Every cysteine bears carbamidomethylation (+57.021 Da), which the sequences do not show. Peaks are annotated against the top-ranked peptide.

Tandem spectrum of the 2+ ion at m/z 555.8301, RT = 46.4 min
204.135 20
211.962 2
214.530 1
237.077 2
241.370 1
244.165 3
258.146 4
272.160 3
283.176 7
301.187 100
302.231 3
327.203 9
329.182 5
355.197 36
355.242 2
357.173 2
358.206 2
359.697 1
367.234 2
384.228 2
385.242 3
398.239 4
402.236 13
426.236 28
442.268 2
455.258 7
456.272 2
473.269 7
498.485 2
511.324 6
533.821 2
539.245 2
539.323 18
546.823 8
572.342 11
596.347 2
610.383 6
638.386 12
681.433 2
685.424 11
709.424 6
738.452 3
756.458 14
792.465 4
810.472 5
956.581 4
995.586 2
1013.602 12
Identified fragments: 204.14 = y2+ +GK, 301.19 = y3+ +P, 402.24 = y4+ +T, 473.27 = y5+ +A, 572.34 = y6+ +V, 685.42 = y7+ +L, 756.46 = y8+ +A, 956.58 = y9+ +K[+72.0211], 1013.60 = y10+ +G, 355.20 = b3+ +PGK[+72.0211], 426.24 = b4+ +A, 539.32 = b5+ +L, 638.39 = b6+ +V, 709.42 = b7+ +A, 810.47 = b8+ +T, 283.18 = y3-H2O+, 384.23 = y4-H2O+, 455.26 = y5-H2O+, 738.45 = y8-H2O+, 995.59 = y10-H2O+, 792.47 = b8-H2O+, 327.20 = a3+, 398.24 = a4+, 511.32 = a5+, 681.43 = a7+, 546.82 = parent-H2O++, 244.17 = internal K[+72.0211]A-CO, 258.15 = internal GK[+72.0211], 272.16 = internal K[+72.0211]A, 329.18 = internal GK[+72.0211]A, 385.24 = internal K[+72.0211]AL, 442.27 = internal GK[+72.0211]AL
ID: PGK[+72.0211]ALVATPGK
ID confidence: very likely, 90%
PTMs: lactylation on K3
Molecular formula: C50H87N13O15
Theoretical neutral mass: 1109.6445 Da
Explained intensity: 92%
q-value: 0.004
Protein's organism: Homo sapiens
Precursor neutral mass: 1109.646 Da

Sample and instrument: Organism of origin: Homo sapiens. Experimental condition: strain: HepG2; material: cells; health: hepatoblastoma; genotype: SIRT1 knockout; extract: lysine lactylation peptide enrichment (pan anti-Kla). Protein cleavage by trypsin. Tandem mass spectra were obtained on Q Exactive HF by means of HCD fragmentation.